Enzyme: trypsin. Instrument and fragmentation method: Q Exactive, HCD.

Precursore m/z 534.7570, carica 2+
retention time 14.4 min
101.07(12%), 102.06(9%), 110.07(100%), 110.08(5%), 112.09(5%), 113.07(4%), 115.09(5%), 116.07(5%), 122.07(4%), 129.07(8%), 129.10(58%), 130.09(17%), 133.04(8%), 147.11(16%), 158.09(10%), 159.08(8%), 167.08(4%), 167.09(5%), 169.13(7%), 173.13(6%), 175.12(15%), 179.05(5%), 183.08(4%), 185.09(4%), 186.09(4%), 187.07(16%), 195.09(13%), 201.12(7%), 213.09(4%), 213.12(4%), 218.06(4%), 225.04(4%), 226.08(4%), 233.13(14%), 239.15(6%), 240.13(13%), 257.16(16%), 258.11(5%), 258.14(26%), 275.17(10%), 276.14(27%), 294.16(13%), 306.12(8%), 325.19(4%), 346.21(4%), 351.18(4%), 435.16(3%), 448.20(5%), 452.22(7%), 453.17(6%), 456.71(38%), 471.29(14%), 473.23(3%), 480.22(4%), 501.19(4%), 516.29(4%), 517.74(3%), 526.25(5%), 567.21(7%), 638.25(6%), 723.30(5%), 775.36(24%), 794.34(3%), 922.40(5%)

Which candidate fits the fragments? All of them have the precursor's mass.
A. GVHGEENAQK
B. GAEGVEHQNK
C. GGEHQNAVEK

A, which is GVHGEENAQK. The b and y ion matches total 11 for A, 4 for B and 2 for C.

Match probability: 0.99
Annotated peaks:
imm(Q): 101.07
imm(E): 102.06
imm(H): 110.07
a2: 129.10
y1-NH3: 130.09
y1: 147.11
internal NA-CO: 158.09
internal GE-CO: 159.08
internal HG-CO: 167.09
internal NA: 186.09
internal GE: 187.07
internal HG: 195.09
y2-H2O: 257.16
y2-NH3: 258.14
y2: 275.17
b3-H2O: 276.14
b3: 294.16
y3: 346.21
b4: 351.18
y8-NH3^2: 448.20
a5: 452.22
internal HGEE: 453.17
y8^2: 456.71
b5: 480.22
p-NH3^2: 526.25
b7: 723.30
y7: 775.36
b8: 794.34
b9: 922.40